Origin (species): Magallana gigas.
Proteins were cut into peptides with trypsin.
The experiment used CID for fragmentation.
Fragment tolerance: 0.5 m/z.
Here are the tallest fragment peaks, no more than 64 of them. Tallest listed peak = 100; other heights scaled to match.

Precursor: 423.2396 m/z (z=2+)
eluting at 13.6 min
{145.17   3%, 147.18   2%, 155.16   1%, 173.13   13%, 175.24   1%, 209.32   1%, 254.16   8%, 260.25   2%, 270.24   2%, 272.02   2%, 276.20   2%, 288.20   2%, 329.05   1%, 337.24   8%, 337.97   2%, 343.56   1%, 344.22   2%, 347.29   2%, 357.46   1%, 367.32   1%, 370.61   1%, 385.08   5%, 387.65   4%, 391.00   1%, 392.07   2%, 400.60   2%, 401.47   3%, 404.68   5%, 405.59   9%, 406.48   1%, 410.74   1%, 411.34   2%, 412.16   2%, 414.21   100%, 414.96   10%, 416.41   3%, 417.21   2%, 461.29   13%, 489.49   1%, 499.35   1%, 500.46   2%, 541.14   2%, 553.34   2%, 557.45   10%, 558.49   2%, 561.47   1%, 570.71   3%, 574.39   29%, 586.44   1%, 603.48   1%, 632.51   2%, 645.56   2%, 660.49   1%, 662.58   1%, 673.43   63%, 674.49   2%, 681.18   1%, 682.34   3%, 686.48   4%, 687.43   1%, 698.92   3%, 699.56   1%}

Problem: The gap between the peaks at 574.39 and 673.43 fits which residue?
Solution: A residue mass of 99.07, that of valine (V), matches the observed gap of 99.04.

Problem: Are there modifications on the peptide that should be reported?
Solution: No, there is none to report.

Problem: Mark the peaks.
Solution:
m/z 147.18: y1 +K
m/z 461.29: y4 +NAE
m/z 574.39: y5 +L
m/z 673.43: y6 +V
m/z 337.24: y6(2+)
m/z 173.13: b2 +AT
m/z 254.16: b3-H2O
m/z 682.34: b7-NH3
m/z 145.17: a2
m/z 414.21: p-H2O(2+)
m/z 674.49: y6 M+1

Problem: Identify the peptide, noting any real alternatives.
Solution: ATVLNAEK [99%]

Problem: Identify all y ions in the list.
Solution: y1, y4, y5 and y6.

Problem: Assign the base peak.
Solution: The peak at m/z 414.21 comes from p-H2O(2+), that is, the whole peptide after loss of water.

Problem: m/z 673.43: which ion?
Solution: The ion y6 gives the peak at m/z 673.43; it corresponds to the last 6 residues (VLNAEK), charge 1+.